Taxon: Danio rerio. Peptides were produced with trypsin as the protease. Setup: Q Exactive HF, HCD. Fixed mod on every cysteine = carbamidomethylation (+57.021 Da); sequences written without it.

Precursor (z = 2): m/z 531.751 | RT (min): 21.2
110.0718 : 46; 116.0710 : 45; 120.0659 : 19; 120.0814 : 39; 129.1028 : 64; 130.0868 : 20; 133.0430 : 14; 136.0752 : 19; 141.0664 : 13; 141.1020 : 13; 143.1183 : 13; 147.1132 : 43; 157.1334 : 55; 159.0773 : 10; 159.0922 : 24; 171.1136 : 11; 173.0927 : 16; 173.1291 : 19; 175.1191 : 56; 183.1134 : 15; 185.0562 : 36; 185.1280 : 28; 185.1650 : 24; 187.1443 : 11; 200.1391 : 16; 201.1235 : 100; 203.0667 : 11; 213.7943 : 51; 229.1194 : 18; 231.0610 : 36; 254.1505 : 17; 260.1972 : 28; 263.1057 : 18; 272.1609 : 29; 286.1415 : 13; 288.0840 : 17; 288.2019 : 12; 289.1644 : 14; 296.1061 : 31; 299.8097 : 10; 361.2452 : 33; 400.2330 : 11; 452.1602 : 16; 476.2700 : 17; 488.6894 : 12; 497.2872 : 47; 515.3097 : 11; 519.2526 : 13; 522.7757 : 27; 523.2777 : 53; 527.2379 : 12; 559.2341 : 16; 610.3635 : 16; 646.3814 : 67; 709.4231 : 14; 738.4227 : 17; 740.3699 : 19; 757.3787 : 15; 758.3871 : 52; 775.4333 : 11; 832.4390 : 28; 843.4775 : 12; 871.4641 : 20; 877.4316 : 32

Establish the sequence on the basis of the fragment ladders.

Given a precursor m/z of 531.751 and a charge of 2+, the neutral mass equals 1061.487 Da.

Starting from water plus a proton (19.018), the y series reads from the C-terminus:
y1 147.1132: +128.0954 = K
y2 260.1972: +113.0840 = L/I
y3 361.2452: +101.0480 = T
y4 476.2700: +115.0248 = D
y6 646.3814: +170.1114 = a gap that fits A + V, or G + L/I (order open)
y7 775.4333: +129.0519 = E
y8 832.4390: +57.0057 = G
End of the y ladder to MH+: 230.06 = perhaps D + D

Series: b; read from: N-terminus; start: a proton (1.007):
b2 231.0610: +230.0537 = perhaps D + D
b3 288.0840: +57.0230 = G

Together the steps give [230.0537 Da]GE[170.1114 Da]DTLK, with each open stretch written as its mass. L is written for L/I.

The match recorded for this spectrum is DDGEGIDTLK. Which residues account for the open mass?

- DD: calculated 230.054, observed 230.0537
- GI: calculated 170.106, observed 170.1114
Its calculated mass is 1061.488 Da, and the precursor gives 1061.487.

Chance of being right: 0.99
Peaks accounted for: {"y(6)": 646.38, "y(1)-H2O": 129.10, "y(7)-NH3": 758.39, "y(1)": 147.11, "b(2)": 231.06, "y(3)": 361.25, "y(2)": 260.20, "y(8)": 832.44, "y(1)-NH3": 130.09, "b(3)": 288.08, "y(4)": 476.27, "internal GID": 286.14, "y(7)": 775.43, "a(2)": 203.07}